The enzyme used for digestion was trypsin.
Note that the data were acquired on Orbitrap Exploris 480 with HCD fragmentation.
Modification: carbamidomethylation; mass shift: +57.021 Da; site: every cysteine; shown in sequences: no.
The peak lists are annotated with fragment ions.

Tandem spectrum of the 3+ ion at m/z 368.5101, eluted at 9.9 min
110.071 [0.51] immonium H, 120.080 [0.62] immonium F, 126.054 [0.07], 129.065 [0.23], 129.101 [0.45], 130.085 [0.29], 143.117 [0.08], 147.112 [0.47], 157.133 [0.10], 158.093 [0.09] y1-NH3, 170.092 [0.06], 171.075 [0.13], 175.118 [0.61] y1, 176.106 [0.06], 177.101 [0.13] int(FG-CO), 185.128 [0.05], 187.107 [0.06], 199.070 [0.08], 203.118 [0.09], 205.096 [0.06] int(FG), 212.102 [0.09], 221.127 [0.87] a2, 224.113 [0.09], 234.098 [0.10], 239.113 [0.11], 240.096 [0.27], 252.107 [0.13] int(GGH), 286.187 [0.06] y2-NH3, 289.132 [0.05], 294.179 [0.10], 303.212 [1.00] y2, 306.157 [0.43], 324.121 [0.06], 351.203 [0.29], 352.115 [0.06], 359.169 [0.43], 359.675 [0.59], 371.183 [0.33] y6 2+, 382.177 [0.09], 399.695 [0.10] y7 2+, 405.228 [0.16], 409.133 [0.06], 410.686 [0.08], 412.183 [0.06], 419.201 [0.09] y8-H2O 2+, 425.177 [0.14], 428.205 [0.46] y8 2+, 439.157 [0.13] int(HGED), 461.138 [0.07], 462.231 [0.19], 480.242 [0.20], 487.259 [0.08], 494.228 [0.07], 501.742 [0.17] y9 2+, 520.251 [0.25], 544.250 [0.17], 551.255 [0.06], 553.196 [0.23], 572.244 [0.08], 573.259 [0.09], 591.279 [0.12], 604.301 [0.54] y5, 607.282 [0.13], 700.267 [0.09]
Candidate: TFGGHGEDKR - 0.99
Calculated monoisotopic mass: 1102.5156 Da
Error: -6.4 ppm
Backbone bonds with an ion: 7 of 9
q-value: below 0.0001
Measured neutral mass: 1102.508 Da
Order not fixed by the main ion series: G6-D8